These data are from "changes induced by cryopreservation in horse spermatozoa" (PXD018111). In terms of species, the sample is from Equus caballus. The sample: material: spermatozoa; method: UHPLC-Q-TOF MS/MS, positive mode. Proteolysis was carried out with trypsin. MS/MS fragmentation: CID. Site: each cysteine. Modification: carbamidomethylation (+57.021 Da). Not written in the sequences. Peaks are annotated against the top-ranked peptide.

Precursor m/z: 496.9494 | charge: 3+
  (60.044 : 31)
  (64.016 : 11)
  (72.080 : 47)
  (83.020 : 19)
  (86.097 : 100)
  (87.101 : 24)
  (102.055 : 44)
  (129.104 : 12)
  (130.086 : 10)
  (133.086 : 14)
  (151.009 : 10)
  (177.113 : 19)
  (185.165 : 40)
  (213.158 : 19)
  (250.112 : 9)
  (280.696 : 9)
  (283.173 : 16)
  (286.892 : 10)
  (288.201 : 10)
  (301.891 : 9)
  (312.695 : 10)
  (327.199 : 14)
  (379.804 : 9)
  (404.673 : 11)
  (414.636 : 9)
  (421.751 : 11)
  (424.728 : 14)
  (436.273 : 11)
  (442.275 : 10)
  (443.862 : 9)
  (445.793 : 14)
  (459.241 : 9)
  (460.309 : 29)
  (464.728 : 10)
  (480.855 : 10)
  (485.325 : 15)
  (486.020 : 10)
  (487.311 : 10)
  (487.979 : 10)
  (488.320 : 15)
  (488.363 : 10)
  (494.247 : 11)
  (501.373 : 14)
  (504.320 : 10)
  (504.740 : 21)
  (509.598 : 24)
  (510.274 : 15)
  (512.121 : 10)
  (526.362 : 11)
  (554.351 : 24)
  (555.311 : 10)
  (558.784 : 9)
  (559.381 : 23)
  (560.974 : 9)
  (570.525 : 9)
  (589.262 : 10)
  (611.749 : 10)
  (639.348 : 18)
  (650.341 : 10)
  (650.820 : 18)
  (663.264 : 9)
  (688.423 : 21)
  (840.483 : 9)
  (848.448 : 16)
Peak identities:
  460.309 y4
  559.381 y5
  688.423 y6
  848.448 y7
  424.728 y7++
  213.158 b2
  554.351 b5
  130.086 y1-NH3
  459.241 y8-H2O++
  185.165 a2
  60.044 S immonium
  72.080 V immonium
  86.097 L/I immonium
  102.055 E immonium
  87.101 L/I immonium M+1
Interpretation: LVLDLSCEVSLLK (prob. 99%)
Modified residues: only the fixed ones
Chemical formula: C66H117N15O21S
Error: -0.4 ppm
Explained intensity: 43%
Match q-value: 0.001
Protein match: Zona pellucida binding protein (ZPBP, A0A3Q2GWC0)
Protein positions: 333-345
Species: Equus caballus
Measured neutral mass: 1487.826 Da